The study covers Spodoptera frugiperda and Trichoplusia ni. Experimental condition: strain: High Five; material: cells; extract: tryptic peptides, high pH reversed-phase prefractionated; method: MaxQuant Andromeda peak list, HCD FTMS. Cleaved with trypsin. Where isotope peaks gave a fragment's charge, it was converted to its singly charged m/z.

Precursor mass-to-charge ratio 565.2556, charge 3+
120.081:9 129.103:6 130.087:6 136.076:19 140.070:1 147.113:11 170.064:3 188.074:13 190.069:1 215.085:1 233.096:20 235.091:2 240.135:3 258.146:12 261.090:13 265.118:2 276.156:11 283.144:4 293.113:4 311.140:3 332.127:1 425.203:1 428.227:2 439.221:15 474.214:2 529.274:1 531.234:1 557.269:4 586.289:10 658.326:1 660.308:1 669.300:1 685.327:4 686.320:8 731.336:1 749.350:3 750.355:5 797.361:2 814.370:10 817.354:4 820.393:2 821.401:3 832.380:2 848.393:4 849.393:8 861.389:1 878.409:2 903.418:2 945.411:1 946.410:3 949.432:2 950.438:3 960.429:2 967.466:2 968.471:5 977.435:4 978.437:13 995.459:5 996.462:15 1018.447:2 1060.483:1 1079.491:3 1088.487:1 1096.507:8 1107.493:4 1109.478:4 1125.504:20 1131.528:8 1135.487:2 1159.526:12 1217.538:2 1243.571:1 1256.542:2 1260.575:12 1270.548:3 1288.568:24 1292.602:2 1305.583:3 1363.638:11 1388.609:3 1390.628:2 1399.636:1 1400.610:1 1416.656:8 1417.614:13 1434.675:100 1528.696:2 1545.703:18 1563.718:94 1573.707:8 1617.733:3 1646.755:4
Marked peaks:
147.113	y1 +K
276.156	y2 +E
439.221	y3 +Y
586.289	y4 +F
749.350	y5 +Y
1135.487	y8 +EEQ
261.090	b2 +ME
332.127	b3 +A
817.354	b7
945.411	b8 +Q
129.103	y1-18
130.087	y1-17
258.146	y2-18
731.336	y5-18
1416.656	y11-17
1545.703	y12-17
1400.610	b11-18
233.096	a2
428.227	EAAR internal
120.081	F immonium
136.076	Y immonium
Best hit: MEAAREEQYFYEK
Confidence: confident
Could also be: n/a
Formula: C75H108N18O25S
Monoisotopic mass: 1692.7454 Da
Mass error: -0.2 ppm
Bond coverage: 9 of 12
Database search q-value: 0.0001
Taxon: Trichoplusia ni
Measured neutral mass: 1692.745 Da